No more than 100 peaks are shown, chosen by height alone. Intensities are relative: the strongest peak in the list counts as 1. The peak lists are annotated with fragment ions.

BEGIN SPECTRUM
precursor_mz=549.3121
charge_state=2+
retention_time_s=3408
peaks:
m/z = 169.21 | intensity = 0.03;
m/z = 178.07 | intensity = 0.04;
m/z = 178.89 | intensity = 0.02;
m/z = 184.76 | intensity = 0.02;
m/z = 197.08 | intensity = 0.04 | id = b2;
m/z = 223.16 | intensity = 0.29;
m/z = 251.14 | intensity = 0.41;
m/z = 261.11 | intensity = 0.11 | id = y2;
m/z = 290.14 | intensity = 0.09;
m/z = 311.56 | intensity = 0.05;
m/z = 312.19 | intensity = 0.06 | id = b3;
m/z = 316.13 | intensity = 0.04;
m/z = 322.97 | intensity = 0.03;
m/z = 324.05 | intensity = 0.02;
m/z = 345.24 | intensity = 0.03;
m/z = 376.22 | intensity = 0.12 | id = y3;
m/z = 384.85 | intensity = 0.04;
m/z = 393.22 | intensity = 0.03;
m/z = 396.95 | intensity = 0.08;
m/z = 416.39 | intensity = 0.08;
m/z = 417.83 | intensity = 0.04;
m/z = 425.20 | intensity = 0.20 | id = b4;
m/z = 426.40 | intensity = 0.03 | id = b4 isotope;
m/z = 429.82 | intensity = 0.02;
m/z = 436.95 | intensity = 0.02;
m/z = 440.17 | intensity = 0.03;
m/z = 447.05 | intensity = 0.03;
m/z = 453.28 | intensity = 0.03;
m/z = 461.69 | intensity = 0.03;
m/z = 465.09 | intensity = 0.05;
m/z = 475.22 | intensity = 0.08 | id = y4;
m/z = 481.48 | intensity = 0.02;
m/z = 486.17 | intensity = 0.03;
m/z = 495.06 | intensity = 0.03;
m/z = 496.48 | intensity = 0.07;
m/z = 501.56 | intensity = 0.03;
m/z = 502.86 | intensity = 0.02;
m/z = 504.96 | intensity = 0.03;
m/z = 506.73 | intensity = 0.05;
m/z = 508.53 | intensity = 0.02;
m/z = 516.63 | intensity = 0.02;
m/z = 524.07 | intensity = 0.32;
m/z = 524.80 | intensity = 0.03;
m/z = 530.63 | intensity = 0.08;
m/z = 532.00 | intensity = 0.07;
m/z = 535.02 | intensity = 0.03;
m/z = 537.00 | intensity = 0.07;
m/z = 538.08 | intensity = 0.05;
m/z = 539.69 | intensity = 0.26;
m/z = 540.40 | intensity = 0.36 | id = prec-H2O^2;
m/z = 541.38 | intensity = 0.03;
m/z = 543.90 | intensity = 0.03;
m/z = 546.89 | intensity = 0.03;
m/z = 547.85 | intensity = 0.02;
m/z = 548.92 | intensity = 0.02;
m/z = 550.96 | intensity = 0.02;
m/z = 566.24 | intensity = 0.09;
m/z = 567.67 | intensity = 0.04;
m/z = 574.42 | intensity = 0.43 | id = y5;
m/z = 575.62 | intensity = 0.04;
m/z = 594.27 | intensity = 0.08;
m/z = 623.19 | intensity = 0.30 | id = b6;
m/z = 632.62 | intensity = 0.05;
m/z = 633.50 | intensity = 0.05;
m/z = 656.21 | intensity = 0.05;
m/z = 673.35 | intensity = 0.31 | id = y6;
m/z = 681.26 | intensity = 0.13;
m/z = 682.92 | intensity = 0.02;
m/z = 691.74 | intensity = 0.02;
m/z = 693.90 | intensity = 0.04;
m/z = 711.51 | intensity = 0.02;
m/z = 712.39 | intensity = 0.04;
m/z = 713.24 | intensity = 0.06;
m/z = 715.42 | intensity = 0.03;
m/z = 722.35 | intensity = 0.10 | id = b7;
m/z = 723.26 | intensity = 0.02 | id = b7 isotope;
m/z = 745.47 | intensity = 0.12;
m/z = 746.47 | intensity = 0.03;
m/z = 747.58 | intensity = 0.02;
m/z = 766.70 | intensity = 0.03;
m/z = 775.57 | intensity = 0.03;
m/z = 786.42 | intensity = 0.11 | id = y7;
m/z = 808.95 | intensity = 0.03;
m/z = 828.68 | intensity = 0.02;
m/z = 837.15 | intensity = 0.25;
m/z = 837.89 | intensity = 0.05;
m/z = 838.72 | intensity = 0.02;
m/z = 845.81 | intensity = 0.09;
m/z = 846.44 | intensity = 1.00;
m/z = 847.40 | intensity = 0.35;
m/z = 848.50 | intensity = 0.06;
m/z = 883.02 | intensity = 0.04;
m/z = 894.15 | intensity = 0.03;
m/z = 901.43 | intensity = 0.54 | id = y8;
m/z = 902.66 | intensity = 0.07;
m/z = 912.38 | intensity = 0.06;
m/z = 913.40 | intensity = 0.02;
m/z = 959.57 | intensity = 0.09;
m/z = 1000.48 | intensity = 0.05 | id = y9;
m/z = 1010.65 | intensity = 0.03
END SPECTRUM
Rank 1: PVDLVVVDNK (0.99)
Theoretical neutral mass: 1096.6128 Da
Share of listed intensity explained: 32%
Protein: ABC transporter substrate-binding protein (Defa_13500, A0ABQ0E841)
Position in protein: 68-77
Organism: Desulfovibrio falkowii

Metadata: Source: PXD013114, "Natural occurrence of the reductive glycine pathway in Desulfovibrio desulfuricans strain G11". The sample under study is from Desulfovibrio falkowii. Conditions of this sample: strain: G11 (DSM 7057); material: cells; medium: heterotrophic (acetate/H2/CO2/sulphate); time: late exponential phase. The peptides come from proteins digested with trypsin. Instrument and fragmentation method: LTQ Orbitrap, CID. Fragments were measured at unit resolution, so match them within 0.5 m/z.